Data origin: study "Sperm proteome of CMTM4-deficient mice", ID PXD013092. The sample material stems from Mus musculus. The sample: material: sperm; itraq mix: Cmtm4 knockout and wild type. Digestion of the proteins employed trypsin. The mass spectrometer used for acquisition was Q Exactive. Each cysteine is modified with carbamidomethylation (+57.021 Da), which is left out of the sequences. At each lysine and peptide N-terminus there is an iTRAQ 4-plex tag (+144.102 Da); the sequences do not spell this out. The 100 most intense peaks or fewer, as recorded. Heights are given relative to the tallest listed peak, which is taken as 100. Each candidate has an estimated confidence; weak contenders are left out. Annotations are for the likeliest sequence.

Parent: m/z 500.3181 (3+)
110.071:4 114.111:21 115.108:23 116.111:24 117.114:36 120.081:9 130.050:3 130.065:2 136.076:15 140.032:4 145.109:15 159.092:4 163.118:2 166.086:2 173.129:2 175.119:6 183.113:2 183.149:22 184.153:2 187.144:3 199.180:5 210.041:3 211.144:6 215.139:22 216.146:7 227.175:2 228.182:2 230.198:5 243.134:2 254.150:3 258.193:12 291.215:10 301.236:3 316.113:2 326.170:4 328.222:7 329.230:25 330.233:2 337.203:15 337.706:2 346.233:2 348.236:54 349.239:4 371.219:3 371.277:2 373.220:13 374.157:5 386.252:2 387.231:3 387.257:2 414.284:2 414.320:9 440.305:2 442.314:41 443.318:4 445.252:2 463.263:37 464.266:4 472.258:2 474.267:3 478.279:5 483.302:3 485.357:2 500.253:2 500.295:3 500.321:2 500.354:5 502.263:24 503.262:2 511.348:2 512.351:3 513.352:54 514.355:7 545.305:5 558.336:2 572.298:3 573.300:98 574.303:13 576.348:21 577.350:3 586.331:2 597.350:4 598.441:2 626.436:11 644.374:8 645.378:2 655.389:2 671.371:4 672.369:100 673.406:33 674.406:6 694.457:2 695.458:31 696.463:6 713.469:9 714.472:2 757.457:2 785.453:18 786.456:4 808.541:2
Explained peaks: {"291.22": "y1", "348.24": "y2", "463.26": "y3", "576.35": "y4", "673.41": "y5", "337.20": "y5++", "216.15": "b1", "329.23": "b2", "442.31": "b3", "513.35": "b4", "626.44": "b5", "713.47": "b6", "445.25": "y3-H2O", "558.34": "y4-H2O", "655.39": "y5-H2O", "695.46": "b6-H2O", "808.54": "b7-H2O", "301.24": "a2", "414.32": "a3", "485.36": "a4", "598.44": "a5", "500.32": "parent+++", "183.15": "internal IP-CO", "199.18": "internal LI-CO", "211.14": "internal IP", "227.18": "internal LI", "326.17": "internal PLD", "145.11": "intact tag", "114.11": "reporter ion", "115.11": "reporter ion", "116.11": "reporter ion", "117.11": "reporter ion", "184.15": "internal IP-CO isotope", "330.23": "b2 isotope", "337.71": "y5++ isotope", "349.24": "y2 isotope", "443.32": "b3 isotope", "464.27": "y3 isotope", "514.36": "b4 isotope", "577.35": "y4 isotope", "674.41": "y5 isotope", "696.46": "b6-H2O isotope", "714.47": "b6 isotope"}
Assignment: ALIAISIPLDGK (confident)
Bonds covered: 11 of 11
Precursor neutral mass: 1497.932 Da